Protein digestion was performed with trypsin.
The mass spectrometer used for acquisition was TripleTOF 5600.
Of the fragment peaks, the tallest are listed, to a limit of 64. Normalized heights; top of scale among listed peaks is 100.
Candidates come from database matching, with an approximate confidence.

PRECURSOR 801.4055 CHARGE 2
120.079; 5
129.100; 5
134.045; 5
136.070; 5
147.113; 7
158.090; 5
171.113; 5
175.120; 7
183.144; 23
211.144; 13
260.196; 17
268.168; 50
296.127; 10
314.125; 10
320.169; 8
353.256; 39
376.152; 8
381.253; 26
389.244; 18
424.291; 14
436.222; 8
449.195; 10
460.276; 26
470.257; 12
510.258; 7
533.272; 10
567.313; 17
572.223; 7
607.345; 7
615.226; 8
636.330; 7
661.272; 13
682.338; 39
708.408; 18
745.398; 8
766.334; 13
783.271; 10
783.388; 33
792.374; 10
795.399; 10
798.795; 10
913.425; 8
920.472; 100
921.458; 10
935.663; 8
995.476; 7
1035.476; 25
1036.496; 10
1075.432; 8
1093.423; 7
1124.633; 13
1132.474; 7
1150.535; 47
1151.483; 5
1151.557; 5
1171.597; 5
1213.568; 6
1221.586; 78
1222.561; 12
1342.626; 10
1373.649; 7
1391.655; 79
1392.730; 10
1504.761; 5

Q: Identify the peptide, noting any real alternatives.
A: PLGLADDPDTFAELK
Conf.: confident, 99%

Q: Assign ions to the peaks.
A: Imm-F 120.079 | y1 147.113 | int(LG) 171.113 | b2 211.144 | y2 260.196 | b3 268.168 | a4 353.256 | b4 381.253 | y3 389.244 | y4 460.276 | b6 567.313 | y5 607.345 | b7 682.338 | y8 920.472 | b10 995.476 | y10 1150.535 | b12 1213.568 | y11 1221.586 | b13 1342.626 | y13-H2O 1373.649 | y13 1391.655 | y14 1504.761

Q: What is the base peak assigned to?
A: m/z: 920.472 | Ion: y8 | Description: the last 8 residues (PDTFAELK), charge 1+

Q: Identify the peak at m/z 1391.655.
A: m/z 1391.655 represents y13, namely the last 13 residues (GLADDPDTFAELK), charge 1+.

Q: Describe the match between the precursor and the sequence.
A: Computed m/z 801.4065, giving -1.3 ppm error.

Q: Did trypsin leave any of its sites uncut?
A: The peptide contains none.